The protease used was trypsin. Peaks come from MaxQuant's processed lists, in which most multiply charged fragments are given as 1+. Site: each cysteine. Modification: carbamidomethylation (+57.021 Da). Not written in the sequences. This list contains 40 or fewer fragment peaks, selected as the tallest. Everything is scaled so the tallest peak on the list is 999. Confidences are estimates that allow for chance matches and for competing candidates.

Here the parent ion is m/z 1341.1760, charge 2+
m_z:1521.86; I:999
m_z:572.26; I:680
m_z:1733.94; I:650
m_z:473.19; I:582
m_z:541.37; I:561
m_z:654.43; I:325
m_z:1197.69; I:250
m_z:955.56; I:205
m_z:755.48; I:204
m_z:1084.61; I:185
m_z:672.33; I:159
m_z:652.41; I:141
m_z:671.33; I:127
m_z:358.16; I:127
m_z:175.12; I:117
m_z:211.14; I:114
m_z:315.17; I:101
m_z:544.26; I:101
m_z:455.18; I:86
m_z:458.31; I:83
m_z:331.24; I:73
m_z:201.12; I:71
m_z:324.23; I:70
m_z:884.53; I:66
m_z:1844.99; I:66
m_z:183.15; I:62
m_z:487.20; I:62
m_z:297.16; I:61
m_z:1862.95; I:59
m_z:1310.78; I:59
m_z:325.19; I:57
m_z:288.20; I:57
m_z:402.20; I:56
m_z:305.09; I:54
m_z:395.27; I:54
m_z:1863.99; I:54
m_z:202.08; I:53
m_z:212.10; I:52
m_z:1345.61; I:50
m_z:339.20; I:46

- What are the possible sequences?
  NSLSGCSIEPDPNILEAETPVGLIR
Match probability: 99%

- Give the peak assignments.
  175.12: y1
288.20: y2
458.31: y4
654.43: y6
755.48: y7
884.53: y8
955.56: y9
1084.61: y10
1197.69: y11
1310.78: y12
1521.86: y14
1733.94: y16
202.08: b2
315.17: b3
402.20: b4
1844.99: y17-18
297.16: b3-18
201.12: internal-SL
212.10: internal-PN
305.09: internal-SGC
325.19: internal-PNI

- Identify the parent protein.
  Calpain-A isoform X1 (LOC118276629, A0A9R0DYT5, Spodoptera frugiperda), residues 420 to 444 (not unique: other genes encoding it, 1).

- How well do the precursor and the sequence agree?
  m/z calculated: 1341.1762. Resulting error: -0.1 ppm.

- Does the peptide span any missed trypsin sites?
  No missed sites.